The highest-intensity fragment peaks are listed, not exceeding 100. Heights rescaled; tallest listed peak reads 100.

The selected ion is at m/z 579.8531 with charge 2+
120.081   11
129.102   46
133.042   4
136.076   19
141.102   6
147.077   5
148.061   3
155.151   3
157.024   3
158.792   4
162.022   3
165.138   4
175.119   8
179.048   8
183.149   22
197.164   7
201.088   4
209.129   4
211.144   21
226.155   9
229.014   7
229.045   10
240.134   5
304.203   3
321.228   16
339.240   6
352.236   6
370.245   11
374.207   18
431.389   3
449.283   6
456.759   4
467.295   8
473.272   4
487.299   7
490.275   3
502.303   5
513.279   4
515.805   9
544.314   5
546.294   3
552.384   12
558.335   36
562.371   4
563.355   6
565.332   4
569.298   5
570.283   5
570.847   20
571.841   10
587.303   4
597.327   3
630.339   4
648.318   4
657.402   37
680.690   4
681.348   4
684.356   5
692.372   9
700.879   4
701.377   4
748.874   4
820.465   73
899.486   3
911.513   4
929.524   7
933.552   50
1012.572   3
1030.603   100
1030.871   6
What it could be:
- KPLYVALAQR: high
PTMs: none
Molecular formula: C54H91N15O13
Precursor mass error: -0.4 ppm
Bond coverage: 7 of 9
Observed mass: 1157.692 Da
Order not shown by the fragments: L7-Q9
Matched peaks: 175.119 y1 | 487.299 y4 | 558.335 y5 | 657.402 y6 | 820.465 y7 | 933.552 y8 | 1030.603 y9 | 515.805 y9²⁺ | 226.155 b2 | 339.240 b3 | 502.303 b4 | 209.129 b2-NH3 | 321.228 b3-H2O | 570.847 precursor-H2O²⁺ | 183.149 int. PL-CO | 211.144 int. PL | 374.207 int. PLY | 473.272 int. PLYV | 544.314 int. PLYVA | 136.076 Y immonium

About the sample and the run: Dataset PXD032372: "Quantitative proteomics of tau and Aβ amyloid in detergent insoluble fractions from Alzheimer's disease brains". Sample species: Homo sapiens. The sample: material: frontal cortex; clinical group: Alzheimer's disease. Cleaved with Lys-N. Instrument: Orbitrap Eclipse, HCD.